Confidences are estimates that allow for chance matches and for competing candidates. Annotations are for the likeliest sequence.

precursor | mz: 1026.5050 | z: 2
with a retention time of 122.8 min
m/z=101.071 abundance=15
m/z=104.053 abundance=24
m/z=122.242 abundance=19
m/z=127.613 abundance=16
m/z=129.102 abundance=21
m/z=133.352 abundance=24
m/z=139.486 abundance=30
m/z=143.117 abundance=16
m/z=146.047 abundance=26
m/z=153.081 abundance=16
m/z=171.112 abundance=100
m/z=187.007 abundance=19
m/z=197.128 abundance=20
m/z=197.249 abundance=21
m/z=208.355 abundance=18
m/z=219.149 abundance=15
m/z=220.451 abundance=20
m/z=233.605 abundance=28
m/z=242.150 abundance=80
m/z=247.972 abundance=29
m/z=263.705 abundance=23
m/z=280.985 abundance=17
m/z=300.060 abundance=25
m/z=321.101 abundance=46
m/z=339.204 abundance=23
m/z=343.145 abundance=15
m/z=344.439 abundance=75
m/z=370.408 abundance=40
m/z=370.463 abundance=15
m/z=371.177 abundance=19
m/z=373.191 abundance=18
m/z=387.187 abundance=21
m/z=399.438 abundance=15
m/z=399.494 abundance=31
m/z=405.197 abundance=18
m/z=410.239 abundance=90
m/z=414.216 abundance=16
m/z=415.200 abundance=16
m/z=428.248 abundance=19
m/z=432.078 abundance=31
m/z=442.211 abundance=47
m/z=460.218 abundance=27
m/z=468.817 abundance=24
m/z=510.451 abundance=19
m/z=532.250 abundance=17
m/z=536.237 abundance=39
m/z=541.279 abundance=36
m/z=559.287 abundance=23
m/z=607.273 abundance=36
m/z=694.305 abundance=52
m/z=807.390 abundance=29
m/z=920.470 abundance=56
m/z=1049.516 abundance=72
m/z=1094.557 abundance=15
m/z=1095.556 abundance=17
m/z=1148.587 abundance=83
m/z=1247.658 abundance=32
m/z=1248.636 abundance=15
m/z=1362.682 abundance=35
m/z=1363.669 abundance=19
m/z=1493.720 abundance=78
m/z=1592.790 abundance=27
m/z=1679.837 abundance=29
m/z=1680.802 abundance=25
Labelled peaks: 405.197 = y3, 536.237 = y4, 607.273 = y5, 694.305 = y6, 807.390 = y7, 920.470 = y8, 1049.516 = y9, 1148.587 = y10, 1247.658 = y11, 1362.682 = y12, 1493.720 = y13, 1592.790 = y14, 1679.837 = y15, 171.112 = b2, 242.150 = b3, 373.191 = b4, 460.218 = b5, 559.287 = b6, 129.102 = y1-H2O, 387.187 = y3-H2O, 442.211 = b5-H2O, 541.279 = b6-H2O, 143.117 = a2, 104.053 = M immonium
Best hit: VAAMSVMDVVELISAMEEK
Estimated probability: 0.99
Alternatives: none found
PTMs: none
Monoisotopic mass: 2050.9989 Da
Explained intensity: 50%
Backbone bonds with an ion: 15 of 18
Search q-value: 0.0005
Precursor neutral mass: 2050.995 Da
Specificity: one end was not made by the enzyme
Stretches of unproven order: V1-A2, E17-K19

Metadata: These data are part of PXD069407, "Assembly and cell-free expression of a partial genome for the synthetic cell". The sample: material: cell-free expression reaction (PURE system); time: 16 h at 37 °C; extract: tryptic digest. Protease used: trypsin. The measurements were made on Q Exactive.